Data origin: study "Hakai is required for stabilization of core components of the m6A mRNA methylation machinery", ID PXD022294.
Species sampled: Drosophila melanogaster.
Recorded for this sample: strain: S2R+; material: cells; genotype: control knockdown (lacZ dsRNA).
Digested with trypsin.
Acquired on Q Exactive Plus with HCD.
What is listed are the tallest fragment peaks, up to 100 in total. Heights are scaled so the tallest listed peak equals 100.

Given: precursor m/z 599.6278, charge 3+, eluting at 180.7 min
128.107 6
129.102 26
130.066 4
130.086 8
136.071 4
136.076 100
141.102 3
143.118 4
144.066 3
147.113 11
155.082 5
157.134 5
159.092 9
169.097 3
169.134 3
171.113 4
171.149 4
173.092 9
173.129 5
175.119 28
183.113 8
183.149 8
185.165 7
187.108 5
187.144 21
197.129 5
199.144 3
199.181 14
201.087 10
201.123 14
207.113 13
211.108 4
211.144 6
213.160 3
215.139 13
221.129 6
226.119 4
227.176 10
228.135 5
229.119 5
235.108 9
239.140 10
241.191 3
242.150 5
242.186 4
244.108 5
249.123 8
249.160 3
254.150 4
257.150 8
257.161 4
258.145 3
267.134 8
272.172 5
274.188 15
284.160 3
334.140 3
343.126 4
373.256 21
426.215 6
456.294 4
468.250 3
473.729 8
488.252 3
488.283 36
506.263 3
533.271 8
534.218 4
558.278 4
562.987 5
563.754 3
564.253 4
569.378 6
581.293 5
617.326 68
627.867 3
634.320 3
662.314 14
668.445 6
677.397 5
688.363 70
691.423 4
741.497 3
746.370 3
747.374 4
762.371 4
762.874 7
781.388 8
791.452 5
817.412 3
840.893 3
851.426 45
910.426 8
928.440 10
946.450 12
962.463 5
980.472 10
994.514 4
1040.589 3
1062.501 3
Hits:
1) [Acetyl]-ELKEGFAEYAEDVVR (0.75)
2) anything else (0.25)
Precursor neutral mass: 1795.862 Da
Annotation: 136.076 (Imm-Y); 688.363 (y_6); 617.326 (y_5); 851.426 (y_7); 488.283 (y_4); 175.119 (y_1); 373.256 (y_3); 274.188 (y_2); 207.113 (int YA-CO); 946.450 (b_8); 201.087 (int AE); 928.440 (b_8-H2O); 980.472 (y_8); 235.108 (int YA); 173.092 (int AE-CO); 257.150 (a_2); 267.134 (b_2-H2O); 473.729 (b_8(2+)); 426.215 (y_7(2+)); 581.293 (b_5-H2O); 962.463 (y_8-H2O); 171.149 (int VV-CO); 242.186 (int LK); 257.161 (y_2-NH3); 258.145 (int KE); 746.370 (b_6); 334.140 (int EGF); 144.066 (a_1); 817.412 (b_7); 199.144 (int VV)